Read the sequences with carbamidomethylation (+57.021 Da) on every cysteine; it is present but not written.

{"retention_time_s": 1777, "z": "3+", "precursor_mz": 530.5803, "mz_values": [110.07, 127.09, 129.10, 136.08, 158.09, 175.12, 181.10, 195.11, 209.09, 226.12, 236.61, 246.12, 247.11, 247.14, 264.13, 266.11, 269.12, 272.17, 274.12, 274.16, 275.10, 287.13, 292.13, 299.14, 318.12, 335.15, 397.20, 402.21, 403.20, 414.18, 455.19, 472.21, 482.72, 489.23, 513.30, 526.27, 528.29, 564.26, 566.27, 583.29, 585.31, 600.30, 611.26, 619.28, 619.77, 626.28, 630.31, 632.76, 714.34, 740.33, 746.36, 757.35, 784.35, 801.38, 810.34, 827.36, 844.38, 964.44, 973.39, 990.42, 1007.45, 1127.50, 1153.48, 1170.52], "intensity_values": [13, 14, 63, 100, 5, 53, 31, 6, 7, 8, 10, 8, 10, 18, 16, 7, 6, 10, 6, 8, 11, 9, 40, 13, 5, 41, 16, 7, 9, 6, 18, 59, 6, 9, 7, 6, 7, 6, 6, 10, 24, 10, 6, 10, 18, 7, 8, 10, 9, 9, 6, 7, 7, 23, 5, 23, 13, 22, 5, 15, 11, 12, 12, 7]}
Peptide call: KYQYYSNK(carb)HCR (confidence 85%)
Mods: carbamylation on K8 | Elemental formula: C69H100N22O20S | Theoretical neutral mass: 1588.7205 Da | Bond coverage: 7 of 10 | Species: Homo sapiens | Precursor neutral mass: 1588.719 Da
Interpreted peaks: 136.08 imm. Y, 472.21 y3, 175.12 y1, 335.15 y2, 292.13 YQ internal, 827.36 y6-NH3, 455.19 y3-NH3, 619.77 b9-NH3++, 264.13 YQ-CO internal, 990.42 y7-NH3, 110.07 imm. H, 844.38 y6, 1153.48 y8-NH3, 1007.45 y7, 236.61 y3++, 583.29 b4, 403.20 b3-NH3, 740.33 y5-NH3, 274.16 b2-H2O, 402.21 b3-H2O, 626.28 y4-NH3, 757.35 y5, 1170.52 y8, 566.27 b4-NH3, 746.36 b5, 414.18 y6-NH3++, 158.09 y1-NH3, 318.12 y2-NH3

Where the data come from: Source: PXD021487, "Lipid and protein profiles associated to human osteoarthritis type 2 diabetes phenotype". Species: Homo sapiens. Digestion of the proteins employed trypsin. Setup: Q Exactive, HCD.